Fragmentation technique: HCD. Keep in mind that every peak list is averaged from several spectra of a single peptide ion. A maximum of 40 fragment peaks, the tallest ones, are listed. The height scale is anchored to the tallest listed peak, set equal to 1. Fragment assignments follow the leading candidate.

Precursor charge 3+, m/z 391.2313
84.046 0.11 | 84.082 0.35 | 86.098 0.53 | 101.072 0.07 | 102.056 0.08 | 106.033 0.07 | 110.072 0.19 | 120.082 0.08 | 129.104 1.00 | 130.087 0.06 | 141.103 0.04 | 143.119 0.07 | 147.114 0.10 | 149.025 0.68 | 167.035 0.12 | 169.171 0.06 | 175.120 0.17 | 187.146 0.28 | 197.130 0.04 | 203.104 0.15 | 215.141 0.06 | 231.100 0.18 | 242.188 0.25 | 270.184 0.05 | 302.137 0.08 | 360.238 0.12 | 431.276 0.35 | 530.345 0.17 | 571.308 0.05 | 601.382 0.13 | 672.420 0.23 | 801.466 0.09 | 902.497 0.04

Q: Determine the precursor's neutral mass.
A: 1170.672 Da. Working: subtract the proton mass 1.00728 from the m/z, then multiply by 3.

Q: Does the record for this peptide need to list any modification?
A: Yes. To report: carbamidomethylation on the N-terminus.

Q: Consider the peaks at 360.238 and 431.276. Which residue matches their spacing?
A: Between the peaks lies a gap of 71.038, matching alanine (A), for which the residue mass is 71.037.

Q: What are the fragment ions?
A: imm(E-H2O) 84.046; imm(K-NH3) 84.082; imm(L/I) 86.098; imm(E) 102.056; a1 129.104; y1 175.120; internal-LT-CO 187.146; internal-LT-H2O 197.130; internal-TE-CO 203.104; internal-LT 215.141; internal-TE 231.100; a2 242.188; b2 270.184; internal-TEA 302.137; y3 360.238; y4 431.276; y5 530.345; b5 571.308; y6 601.382; y7 672.420; y8 801.466

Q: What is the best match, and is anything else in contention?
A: (+57.02)-VLTEAAVAGKR (0.99)

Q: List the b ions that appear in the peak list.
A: b2 and b5.